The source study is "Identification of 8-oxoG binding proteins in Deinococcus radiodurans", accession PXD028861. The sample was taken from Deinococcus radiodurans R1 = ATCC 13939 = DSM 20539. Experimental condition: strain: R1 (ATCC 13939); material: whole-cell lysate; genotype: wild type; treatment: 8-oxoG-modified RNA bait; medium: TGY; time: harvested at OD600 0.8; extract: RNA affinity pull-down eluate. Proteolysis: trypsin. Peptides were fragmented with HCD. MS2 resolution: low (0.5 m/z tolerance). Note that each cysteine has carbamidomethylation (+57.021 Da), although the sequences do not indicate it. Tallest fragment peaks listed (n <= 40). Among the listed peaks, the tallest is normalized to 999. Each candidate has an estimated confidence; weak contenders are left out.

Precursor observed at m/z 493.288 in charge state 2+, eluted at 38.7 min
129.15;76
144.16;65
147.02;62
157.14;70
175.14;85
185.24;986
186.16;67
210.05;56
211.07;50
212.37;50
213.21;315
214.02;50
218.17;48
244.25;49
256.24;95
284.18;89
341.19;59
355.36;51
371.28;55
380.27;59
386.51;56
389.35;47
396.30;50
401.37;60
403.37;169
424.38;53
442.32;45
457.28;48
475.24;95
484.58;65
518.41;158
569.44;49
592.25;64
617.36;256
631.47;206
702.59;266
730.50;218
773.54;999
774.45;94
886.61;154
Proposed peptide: VIAALDANAK - 99%
Modified residues: none | Molecular formula: C43H76N12O14 | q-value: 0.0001 | Protein match: Membrane-bound protein LytR (DR_1488, Q9RUA3)
Peaks accounted for: 773.54: y8, 185.24: a2, 213.21: b2, 702.59: y7, 631.47: y6, 403.37: y4, 518.41: y5, 886.61: y9, 256.24: a3, 774.45: y8 isotope, 284.18: b3, 129.15: y1-H2O, 484.58: precursor-H2O 2+, 355.36: b4, 218.17: y2